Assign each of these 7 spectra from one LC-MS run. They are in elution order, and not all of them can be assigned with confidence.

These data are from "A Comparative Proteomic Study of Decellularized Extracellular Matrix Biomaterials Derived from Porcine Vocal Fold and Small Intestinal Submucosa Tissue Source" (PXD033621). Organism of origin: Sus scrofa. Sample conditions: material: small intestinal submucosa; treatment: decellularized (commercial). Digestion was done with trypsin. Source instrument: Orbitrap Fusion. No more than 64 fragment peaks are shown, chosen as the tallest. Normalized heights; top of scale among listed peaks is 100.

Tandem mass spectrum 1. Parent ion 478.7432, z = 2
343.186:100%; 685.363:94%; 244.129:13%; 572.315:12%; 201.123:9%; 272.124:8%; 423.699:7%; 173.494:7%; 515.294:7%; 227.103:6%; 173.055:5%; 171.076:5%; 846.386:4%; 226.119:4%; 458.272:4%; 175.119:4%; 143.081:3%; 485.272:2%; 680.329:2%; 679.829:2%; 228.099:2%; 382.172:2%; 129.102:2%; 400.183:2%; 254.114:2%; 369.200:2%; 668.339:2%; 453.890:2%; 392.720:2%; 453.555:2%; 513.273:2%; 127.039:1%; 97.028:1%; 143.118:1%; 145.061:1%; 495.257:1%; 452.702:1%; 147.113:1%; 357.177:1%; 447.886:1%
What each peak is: 175.119: y1, 458.272: y4, 515.294: y5, 572.315: y6, 685.363: y7, 343.186: y7++, 392.720: y8++, 173.055: b2, 272.124: b3, 668.339: y7-NH3, 254.114: b3-H2O, 145.061: a2, 244.129: a3, 143.081: P(+15.99)G-CO internal, 171.076: P(+15.99)G internal, 228.099: P(+15.99)GG internal
Sequence: DGVP(+15.99)GGP(+15.99)GLR
How sure: 0.75
Neutral mass: 955.472 Da

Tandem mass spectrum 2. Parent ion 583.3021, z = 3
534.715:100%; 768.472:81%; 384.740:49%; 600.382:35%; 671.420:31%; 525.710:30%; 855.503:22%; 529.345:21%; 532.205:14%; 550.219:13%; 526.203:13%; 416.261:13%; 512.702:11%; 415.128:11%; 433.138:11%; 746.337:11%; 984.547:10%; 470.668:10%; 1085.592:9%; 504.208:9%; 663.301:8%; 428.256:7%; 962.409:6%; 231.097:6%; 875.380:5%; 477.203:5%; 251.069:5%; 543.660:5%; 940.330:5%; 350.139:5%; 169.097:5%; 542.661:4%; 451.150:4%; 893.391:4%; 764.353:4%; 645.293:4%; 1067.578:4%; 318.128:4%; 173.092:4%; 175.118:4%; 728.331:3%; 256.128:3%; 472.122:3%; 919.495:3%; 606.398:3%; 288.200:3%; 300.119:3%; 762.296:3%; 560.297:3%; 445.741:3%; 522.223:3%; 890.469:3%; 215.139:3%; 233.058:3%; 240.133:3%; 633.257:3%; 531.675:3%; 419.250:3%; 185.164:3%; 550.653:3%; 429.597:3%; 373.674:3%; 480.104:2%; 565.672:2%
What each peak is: 175.118: y1, 288.200: y2, 416.261: y3, 529.345: y4, 600.382: y5, 671.420: y6, 768.472: y7, 384.740: y7++, 855.503: y8, 428.256: y8++, 984.547: y9, 1085.592: y10, 451.150: b4, 550.219: b5, 663.301: b6, 764.353: b7, 893.391: b8, 419.250: y8-H2O++, 1067.578: y10-H2O, 433.138: b4-H2O, 532.205: b5-H2O, 645.293: b6-H2O, 746.337: b7-H2O, 875.380: b8-H2O, 962.409: b9-H2O, 173.092: a2, 522.223: a5, 169.097: PA internal, 215.139: IT internal, 231.097: TE internal, 233.058: SM(+31.99)-H2O internal, 240.133: PAA internal, 251.069: SM(+31.99) internal, 256.128: SPA internal, 300.119: TES-H2O internal, 318.128: TES internal, 350.139: SM(+31.99)V internal
Sequence: EASM(+31.99)VITESPAALQLR
How sure: 0.85
Elemental formula: C73H126N20O27S
Neutral mass: 1746.884 Da

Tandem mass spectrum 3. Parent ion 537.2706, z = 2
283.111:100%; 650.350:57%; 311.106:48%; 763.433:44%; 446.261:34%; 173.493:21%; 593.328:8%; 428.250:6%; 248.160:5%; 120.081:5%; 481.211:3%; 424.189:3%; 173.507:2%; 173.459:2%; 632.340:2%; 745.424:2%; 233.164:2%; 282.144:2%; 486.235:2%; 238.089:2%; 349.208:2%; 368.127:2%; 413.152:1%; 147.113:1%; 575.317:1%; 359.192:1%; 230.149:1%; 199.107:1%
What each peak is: 147.113: y1, 248.160: y2, 349.208: y3, 446.261: y4, 593.328: y5, 650.350: y6, 763.433: y7, 311.106: b2, 424.189: b3, 481.211: b4, 230.149: y2-H2O, 428.250: y4-H2O, 575.317: y5-H2O, 632.340: y6-H2O, 745.424: y7-H2O, 283.111: a2, 199.107: PT internal, 120.081: Imm-F
Sequence: M(+31.99)FLGFPTTK
How sure: 0.85
Elemental formula: C50H76N10O14S
Neutral mass: 1072.527 Da

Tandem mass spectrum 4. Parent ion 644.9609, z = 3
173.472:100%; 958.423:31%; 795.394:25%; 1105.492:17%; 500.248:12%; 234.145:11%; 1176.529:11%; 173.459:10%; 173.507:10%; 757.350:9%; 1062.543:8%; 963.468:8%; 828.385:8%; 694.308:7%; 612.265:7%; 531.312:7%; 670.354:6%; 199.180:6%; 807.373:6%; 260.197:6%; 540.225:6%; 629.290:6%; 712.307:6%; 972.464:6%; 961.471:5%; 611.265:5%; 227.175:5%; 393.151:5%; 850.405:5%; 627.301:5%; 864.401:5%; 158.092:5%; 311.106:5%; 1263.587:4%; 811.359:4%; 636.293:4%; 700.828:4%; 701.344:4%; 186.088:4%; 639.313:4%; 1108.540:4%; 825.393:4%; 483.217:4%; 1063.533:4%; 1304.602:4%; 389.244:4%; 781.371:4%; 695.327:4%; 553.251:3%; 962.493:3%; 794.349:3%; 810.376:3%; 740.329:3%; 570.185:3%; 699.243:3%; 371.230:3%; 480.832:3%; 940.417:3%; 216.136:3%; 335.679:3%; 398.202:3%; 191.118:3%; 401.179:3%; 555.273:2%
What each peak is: 260.197: y2, 389.244: y3, 531.312: y5, 795.394: y7, 398.202: y7++, 1176.529: y10, 1304.602: y11, 186.088: b2, 401.179: b4, 500.248: b5, 629.290: b6, 757.350: b7, 371.230: y3-H2O, 483.217: b5-NH3, 612.265: b6-NH3, 740.329: b7-NH3, 158.092: a2
Sequence: NATNVEQSFM(+15.99)TM(+31.99)AAEIK
How sure: 0.90
Elemental formula: C79H129N21O31S2
Neutral mass: 1931.861 Da

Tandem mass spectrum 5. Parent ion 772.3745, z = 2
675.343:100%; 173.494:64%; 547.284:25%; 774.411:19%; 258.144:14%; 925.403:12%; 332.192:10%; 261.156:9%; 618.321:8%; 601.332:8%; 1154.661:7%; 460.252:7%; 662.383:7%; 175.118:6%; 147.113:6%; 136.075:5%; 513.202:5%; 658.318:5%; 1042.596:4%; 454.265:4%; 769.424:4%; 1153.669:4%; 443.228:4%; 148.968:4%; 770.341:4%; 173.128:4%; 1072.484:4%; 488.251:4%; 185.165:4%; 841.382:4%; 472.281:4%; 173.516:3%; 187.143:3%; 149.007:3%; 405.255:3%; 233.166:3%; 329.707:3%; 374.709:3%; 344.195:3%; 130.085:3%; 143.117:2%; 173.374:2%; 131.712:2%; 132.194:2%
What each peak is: 147.113: y1, 261.156: y2, 332.192: y3, 460.252: y4, 547.284: y5, 618.321: y6, 675.343: y7, 774.411: y8, 925.403: y9, 1072.484: y10, 258.144: b3, 472.281: b5, 770.341: b7, 130.085: y1-NH3, 443.228: y4-NH3, 658.318: y7-NH3, 454.265: b5-H2O, 601.332: b6-H2O, 513.202: LTFC(+47.98) internal
Sequence: SGILTFC(+47.98)VGASQANK
How sure: 0.90
Elemental formula: C64H106N18O24S
Neutral mass: 1542.734 Da

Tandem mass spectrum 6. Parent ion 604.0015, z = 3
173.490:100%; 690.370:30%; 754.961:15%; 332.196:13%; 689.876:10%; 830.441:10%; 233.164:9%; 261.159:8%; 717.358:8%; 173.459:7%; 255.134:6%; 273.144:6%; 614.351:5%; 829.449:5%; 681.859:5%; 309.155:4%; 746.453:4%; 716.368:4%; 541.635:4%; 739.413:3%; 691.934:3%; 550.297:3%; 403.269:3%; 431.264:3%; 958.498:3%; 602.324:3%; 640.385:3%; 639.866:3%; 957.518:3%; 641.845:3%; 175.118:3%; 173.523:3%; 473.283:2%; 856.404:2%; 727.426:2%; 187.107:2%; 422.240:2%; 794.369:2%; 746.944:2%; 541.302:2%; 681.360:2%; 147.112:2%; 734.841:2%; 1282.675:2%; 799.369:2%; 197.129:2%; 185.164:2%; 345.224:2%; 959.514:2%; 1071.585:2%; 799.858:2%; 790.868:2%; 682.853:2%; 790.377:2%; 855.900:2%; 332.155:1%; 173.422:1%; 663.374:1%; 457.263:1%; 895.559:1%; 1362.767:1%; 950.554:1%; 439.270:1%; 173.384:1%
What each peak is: 175.118: y1, 345.224: y3, 473.283: y4, 602.324: y5, 717.358: y6, 830.441: y7, 958.498: y8, 1071.585: y9, 1282.675: y11, 641.845: y11++, 690.370: y12++, 261.159: b2, 332.196: b3, 431.264: b4, 739.413: b7, 681.360: y12-H2O++, 681.859: y12-NH3++, 233.164: a2, 403.269: a4, 309.155: PPN internal, 422.240: PPNL internal, 550.297: PPNLQ internal
Sequence: LFAVPPNLQLN(+0.98)EQGLR
How sure: 0.60
Other possibilities: LFAVPPNLQ(+0.98)LNEQGLR (confidence 0.35)
Same sequence; the site is what is uncertain.
Neutral mass: 1808.983 Da

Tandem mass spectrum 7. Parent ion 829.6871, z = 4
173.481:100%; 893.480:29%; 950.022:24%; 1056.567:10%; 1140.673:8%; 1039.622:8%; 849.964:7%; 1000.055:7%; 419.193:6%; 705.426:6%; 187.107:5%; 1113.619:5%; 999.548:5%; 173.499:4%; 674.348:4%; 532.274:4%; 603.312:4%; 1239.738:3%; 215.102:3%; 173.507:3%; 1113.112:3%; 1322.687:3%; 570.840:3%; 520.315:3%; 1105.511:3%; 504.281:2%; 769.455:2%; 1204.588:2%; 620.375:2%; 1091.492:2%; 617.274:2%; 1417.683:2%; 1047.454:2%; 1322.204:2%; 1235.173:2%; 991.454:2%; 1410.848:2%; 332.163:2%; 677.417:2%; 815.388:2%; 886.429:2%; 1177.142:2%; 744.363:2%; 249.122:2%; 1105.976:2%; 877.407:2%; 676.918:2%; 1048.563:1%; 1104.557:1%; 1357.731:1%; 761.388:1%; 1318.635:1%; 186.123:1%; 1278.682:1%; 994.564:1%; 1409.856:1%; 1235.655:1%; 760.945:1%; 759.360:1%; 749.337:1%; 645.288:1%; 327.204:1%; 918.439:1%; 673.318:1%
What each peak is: 1039.622: y10, 520.315: y10++, 1140.673: y11, 570.840: y11++, 1239.738: y12, 620.375: y12++, 676.918: y13++, 1409.856: y14, 705.426: y14++, 769.455: y15++, 849.964: y16++, 893.480: y17++, 950.022: y18++, 999.548: y19++, 1056.567: y20++, 1113.112: y21++, 1177.142: y22++, 215.102: b2, 419.193: b4, 532.274: b5, 603.312: b6, 674.348: b7, 761.388: b8, 1091.492: b11, 1204.588: b12, 1318.635: b13, 1417.683: b14, 760.945: y15-NH3++, 187.107: a2, 504.281: a5, 327.204: LNV internal, 677.417: y13++ isotope, 1000.055: y19++ isotope, 1113.619: y21++ isotope, 1410.848: y14 isotope
Sequence: DVFGLAASSDQLNVISC(+58.01)QGLVTP(+15.99)GRPGISLVK
How sure: 0.35
Other possibilities: DVFGLAASSDQLNVISC(+58.01)QGLVTPGRP(+15.99)GISLVK (confidence 0.35)
Same sequence; the site is what is uncertain.
Neutral mass: 3314.719 Da